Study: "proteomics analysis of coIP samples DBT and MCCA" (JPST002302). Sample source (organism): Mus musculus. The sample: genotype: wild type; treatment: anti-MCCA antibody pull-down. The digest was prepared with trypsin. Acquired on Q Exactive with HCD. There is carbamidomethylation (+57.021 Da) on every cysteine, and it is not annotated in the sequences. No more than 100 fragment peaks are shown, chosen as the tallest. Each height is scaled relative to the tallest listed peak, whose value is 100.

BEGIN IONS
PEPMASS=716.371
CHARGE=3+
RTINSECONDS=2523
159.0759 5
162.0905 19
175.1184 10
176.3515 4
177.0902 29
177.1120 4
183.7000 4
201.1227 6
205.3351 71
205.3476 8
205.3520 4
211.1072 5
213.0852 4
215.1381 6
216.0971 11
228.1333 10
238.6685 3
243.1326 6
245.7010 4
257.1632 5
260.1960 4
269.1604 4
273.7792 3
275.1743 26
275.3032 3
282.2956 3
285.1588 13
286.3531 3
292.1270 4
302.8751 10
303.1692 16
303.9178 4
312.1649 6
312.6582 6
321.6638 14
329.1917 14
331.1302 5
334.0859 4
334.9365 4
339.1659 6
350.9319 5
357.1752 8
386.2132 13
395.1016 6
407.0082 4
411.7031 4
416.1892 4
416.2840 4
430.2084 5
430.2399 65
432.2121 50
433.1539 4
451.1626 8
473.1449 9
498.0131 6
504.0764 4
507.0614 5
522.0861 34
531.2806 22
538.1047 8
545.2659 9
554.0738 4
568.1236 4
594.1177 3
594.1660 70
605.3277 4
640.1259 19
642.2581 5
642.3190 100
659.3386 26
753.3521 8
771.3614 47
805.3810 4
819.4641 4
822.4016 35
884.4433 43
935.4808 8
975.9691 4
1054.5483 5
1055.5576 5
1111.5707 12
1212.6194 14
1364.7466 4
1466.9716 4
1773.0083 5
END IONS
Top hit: (ac)-FLEVQYLTGGLIEPDTPGR [0.85]
Monoisotopic mass: 2146.0946 Da
Bonds covered: 15 of 18
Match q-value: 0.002
Neutral mass: 2146.091 Da
Stretches of unproven order: F1-L2, G10-L11, P17-G18
Matched peaks: 159.08 internal TG; 162.09 a1; 175.12 y1; 213.09 internal PD; 215.14 internal LT; 216.10 internal TGG; 228.13 internal VQ; 243.13 internal LE; 275.17 a2; 285.16 b2-H2O; 292.13 internal QY; 303.17 b2; 312.16 y3-NH3; 312.66 y6-H2O(2+); 321.66 y6(2+); 329.19 y3; 339.17 internal EVQ-H2O; 357.18 internal EVQ; 430.24 y4; 432.21 b3; 531.28 b4; 545.27 y5; 642.32 y6; 659.34 b5; 753.35 y7-H2O; 771.36 y7; 805.38 b6-NH3; 822.40 b6; 884.44 y8; 935.48 b7; 1054.55 y10; 1055.56 y10 13C; 1111.57 y11; 1212.62 y12